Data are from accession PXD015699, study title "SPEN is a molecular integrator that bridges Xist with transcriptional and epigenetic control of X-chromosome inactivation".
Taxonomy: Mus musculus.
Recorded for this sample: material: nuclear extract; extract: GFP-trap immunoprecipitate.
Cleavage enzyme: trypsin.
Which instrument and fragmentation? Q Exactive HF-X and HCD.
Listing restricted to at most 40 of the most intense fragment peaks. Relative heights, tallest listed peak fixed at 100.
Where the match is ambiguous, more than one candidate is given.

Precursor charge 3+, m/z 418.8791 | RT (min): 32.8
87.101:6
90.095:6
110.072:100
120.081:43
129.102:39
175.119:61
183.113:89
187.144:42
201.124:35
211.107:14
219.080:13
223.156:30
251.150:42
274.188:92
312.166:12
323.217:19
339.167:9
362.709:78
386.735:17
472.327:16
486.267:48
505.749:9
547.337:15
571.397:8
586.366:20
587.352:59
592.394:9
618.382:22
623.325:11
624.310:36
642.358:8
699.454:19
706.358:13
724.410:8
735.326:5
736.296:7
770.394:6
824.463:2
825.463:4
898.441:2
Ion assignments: 175.119 [y1 +R], 274.188 [y2 +V], 486.267 [y4 +PD], 623.325 [y5 +H], 312.166 [y5++], 770.394 [y6 +F], 211.107 [b2-H2O], 339.167 [b3-H2O], 201.124 [a2], 110.072 [H immonium], 120.081 [F immonium]
What it could be:
1. EVQQFHPDVR - 99%
Modifications: none
Elemental formula: C55H83N17O17
Cleavages seen: 5 of 9
From protein: Germinal-center associated nuclear protein (Mcm3ap, Q9WUU9)
Location: 816-825
Measured neutral mass: 1253.615 Da
Order not fixed by the main ion series: E1-Q4, P7-D8